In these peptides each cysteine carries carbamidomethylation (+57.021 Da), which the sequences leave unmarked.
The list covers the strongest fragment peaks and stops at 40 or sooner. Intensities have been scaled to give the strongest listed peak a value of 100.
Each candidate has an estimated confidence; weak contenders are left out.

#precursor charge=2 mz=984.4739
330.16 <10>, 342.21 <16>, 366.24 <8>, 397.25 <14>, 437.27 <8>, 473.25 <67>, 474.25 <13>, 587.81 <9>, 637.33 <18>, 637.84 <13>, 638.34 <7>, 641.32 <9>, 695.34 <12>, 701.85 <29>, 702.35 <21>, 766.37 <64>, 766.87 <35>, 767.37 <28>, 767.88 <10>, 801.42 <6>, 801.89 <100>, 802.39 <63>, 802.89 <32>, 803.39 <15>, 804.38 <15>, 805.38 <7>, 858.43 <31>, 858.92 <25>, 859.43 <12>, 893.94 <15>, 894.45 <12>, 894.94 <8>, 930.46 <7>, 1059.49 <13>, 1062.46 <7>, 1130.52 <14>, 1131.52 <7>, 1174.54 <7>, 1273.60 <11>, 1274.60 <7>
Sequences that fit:
  AAAQMPAYQELVEEAIAY, probability 90%
Mods: none; Mass error: -0.7 ppm; Explained intensity: 22%; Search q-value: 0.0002; From protein: Transaldolase (TALDO1, P37837); Protein positions: 51-68
Identified fragments: 473.25 b5, 342.21 b4, 804.38 b8, 474.25 b5 iso1, 695.34 y6, 1273.60 b12, 641.32 b7, 437.27 y4, 366.24 y3, 1274.60 b12 iso1, 805.38 b8 iso1, 1174.54 b11

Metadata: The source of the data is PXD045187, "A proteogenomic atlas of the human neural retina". The sample under study is from Homo sapiens. Recorded for this sample: material: neural retina; clinical group: healthy (no visual impairment). Proteolysis: chymotrypsin. Instrument | timsTOF Pro 2. Fragment masses are of low resolution, good to about 0.5 m/z.